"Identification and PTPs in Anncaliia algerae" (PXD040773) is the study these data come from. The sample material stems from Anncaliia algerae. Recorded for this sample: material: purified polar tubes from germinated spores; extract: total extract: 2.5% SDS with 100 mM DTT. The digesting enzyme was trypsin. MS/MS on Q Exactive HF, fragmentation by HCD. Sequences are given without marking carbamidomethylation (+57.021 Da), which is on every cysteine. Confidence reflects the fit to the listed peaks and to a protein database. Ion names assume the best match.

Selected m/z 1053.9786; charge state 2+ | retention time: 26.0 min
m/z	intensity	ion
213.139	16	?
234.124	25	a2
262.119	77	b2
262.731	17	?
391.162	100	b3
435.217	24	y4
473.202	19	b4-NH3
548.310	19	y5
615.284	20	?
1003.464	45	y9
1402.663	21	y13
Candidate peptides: {"NFEVSQGDLNPNDEINSSK": "good"}
Modified residues: none; Theoretical neutral mass: 2105.9502 Da; Protein's organism: Anncaliia algerae